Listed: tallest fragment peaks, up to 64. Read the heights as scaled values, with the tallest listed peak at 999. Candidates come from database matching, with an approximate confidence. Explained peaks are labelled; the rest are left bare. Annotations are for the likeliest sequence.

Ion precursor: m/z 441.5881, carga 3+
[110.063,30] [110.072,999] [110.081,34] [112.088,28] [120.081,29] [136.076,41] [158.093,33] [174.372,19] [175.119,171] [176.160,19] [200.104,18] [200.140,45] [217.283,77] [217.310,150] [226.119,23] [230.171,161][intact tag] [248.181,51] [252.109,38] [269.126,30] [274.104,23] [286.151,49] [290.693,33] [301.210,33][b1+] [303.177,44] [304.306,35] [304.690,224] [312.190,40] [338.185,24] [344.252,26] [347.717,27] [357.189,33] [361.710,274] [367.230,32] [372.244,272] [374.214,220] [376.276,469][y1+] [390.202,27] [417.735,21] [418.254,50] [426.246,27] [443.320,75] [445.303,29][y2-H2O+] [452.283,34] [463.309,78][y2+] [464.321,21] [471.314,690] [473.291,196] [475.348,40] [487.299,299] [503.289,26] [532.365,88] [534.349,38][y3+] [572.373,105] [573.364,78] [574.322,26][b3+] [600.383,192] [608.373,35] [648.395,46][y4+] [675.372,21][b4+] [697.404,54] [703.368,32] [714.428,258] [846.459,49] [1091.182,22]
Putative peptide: (+229.16)-ASWTNASK(+229.16)
Conf.: fairly confident
Modifications: a TMT 6/10/11-plex tag on the N-terminus and a TMT 6/10/11-plex tag on K8
Chemical formula: C53[13C]8H97N13[15N]2O17
Theoretical neutral mass: 1321.7396 Da
Cleavages seen: 6 of 7
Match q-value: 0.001

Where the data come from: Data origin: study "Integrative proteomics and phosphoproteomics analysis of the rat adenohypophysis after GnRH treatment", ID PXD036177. The sample was prepared from Rattus norvegicus. Sample details: material: adenohypophysis; multiplexed conditions: negative control and GnRH (gonadorelin) treated. The enzyme used for digestion was trypsin. Recorded with HCD fragmentation (instrument: Q Exactive HF).